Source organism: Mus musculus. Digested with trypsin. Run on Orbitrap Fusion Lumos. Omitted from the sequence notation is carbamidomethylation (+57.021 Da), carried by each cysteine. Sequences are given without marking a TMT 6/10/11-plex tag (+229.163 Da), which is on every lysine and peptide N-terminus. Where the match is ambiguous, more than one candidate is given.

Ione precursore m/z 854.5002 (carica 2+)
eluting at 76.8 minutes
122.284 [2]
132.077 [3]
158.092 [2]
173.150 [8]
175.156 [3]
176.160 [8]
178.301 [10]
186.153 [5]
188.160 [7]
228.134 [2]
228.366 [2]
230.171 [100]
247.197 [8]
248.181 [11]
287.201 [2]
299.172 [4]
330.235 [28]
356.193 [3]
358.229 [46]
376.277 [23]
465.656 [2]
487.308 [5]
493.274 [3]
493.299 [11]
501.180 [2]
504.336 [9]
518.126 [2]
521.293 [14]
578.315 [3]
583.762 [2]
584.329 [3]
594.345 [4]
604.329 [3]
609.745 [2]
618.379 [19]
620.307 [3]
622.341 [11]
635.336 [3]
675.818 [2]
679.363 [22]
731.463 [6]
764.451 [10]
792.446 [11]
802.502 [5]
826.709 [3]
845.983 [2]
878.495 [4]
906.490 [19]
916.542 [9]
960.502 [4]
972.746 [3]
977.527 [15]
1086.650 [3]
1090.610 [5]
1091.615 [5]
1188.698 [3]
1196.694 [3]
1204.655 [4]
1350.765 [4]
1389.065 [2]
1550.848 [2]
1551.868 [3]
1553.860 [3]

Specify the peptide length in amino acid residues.
Its length is 11 residues.

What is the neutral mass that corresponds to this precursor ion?
1706.986 Da. Working: subtract the proton mass 1.00728 from the m/z, then multiply by 2.

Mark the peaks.
int(IN) (228.134), whole tag (230.171), int(INA) (299.172), a1 (330.235), int(INQ) (356.193), b1 (358.229), y1 (376.277), y2-NH3 (487.308), a2 (493.299), y2 (504.336), b2 (521.293), b3-H2O (604.329), y3 (618.379), b3 (622.341), b4 (679.363), y4 (731.463), a5 (764.451), b5 (792.446), y5 (802.502), p-NH3^2+ (845.983), a6 (878.495), b6 (906.490), y6 (916.542), b7-NH3 (960.502), b7 (977.527), y8 (1086.650), b8 (1090.610), b8 13C (1091.615), b9 (1204.655), y10 (1350.765)

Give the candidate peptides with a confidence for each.
QYTGINAINQK - 99%

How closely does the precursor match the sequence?
Theory gives m/z 854.4933; the error is then +8.0 ppm.

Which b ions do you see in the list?
b1, b2, b3, b4, b5, b6, b7, b8 and b9.

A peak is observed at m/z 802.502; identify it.
The peak at m/z 802.502 comes from y5, that is, the last 5 residues (AINQK), charge 1+.